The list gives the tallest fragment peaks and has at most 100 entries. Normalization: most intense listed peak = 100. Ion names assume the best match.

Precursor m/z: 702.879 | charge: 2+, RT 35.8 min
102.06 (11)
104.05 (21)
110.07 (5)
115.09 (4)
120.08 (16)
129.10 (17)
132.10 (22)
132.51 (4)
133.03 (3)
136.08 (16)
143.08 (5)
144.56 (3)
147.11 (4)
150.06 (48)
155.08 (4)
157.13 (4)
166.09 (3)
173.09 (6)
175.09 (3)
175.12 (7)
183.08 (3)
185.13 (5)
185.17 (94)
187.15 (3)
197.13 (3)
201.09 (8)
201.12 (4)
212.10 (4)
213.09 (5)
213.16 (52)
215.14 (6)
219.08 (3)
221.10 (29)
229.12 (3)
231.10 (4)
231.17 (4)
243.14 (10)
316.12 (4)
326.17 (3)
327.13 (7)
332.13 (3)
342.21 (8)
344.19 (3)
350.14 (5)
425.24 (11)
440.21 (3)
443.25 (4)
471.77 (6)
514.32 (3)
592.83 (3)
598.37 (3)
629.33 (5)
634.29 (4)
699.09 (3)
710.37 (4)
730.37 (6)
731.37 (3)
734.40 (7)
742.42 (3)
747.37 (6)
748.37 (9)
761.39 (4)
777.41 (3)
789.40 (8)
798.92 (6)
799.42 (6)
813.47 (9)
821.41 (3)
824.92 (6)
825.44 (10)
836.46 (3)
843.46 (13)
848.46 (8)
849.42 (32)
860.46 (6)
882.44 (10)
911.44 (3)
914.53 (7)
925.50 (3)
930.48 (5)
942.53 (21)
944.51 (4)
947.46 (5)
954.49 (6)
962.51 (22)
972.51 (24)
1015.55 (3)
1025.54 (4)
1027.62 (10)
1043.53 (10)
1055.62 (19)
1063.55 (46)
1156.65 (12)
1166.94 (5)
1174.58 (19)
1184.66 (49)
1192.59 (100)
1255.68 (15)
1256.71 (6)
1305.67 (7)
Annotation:
* 150.06 = y1
* 221.10 = y2
* 350.14 = y3
* 748.37 = y6
* 849.42 = y7
* 962.51 = y8
* 1063.55 = y9
* 1192.59 = y10
* 1305.67 = y11
* 213.16 = b2
* 342.21 = b3
* 443.25 = b4
* 942.53 = b8
* 471.77 = b8^2
* 1055.62 = b9
* 1184.66 = b10
* 592.83 = b10^2
* 332.13 = y3-H2O
* 1174.58 = y10-H2O
* 425.24 = b4-H2O
* 925.50 = b8-NH3
* 185.17 = a2
* 914.53 = a8
* 1027.62 = a9
* 173.09 = int EA-CO
* 183.08 = int EA-H2O
* 187.15 = int TI-CO
* 197.13 = int TI-H2O
* 201.09 = int EA
* 213.09 = int ET-H2O
* 215.14 = int TI
* 231.10 = int ET
* 243.14 = int IE
* 326.17 = int IET-H2O
* 344.19 = int IET
* 102.06 = imm(E)
* 104.05 = imm(M)
Sequences that fit:
1. VIETITREIEAM - 99%
Mods: none; Elemental formula: C60H105N15O21S; Monoisotopic mass: 1403.7330 Da; Bonds covered: 10 of 11; Protein: N-methylhydantoinase A/oxoprolinase/acetone carboxylase, beta subunit (SAMN02745219_00450, A0A1M6BMS4); Location: 380-391; Precursor neutral mass: 1403.743 Da

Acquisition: The sample was prepared from Desulfofundulus sp. TPOSR. Conditions of this sample: strain: TPOSR (DSM 110707); genome: GCF_011393055.1; material: cells; treatment: methanol (20 mM) as electron donor; time: mid-exponential phase. The proteins underwent trypsin digestion. Measured on Orbitrap Exploris 480 (HCD).